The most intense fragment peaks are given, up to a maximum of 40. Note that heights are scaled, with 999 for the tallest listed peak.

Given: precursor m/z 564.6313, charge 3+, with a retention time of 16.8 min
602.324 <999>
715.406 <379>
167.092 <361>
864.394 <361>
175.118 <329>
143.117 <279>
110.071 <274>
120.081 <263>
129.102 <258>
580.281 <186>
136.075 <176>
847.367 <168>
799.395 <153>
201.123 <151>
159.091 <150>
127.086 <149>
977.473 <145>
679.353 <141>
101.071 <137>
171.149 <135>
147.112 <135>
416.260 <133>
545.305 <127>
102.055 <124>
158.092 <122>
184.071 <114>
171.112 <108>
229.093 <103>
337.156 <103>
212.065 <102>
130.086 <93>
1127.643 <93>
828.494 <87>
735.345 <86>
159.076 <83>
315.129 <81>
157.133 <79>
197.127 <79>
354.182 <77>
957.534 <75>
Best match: NNAAH[+57.0215]GIEIIGEQLR, probability 70%
Observed mass: 1690.872 Da
Peaks accounted for: 175.12 (y1) | 416.26 (y3) | 545.31 (y4) | 602.32 (y5) | 715.41 (y6) | 828.49 (y7) | 957.53 (y8) | 1127.64 (y10) | 229.09 (b2) | 735.35 (b7) | 864.39 (b8) | 977.47 (b9) | 158.09 (y1-NH3) | 212.07 (b2-NH3) | 847.37 (b8-NH3) | 143.12 (internal GI-CO) | 171.11 (internal GI) | 315.13 (internal GEQ) | 101.07 (Imm-Q) | 102.06 (Imm-E) | 110.07 (Imm-H)

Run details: Digested with trypsin. Instrument = Q Exactive HF; fragmentation = HCD.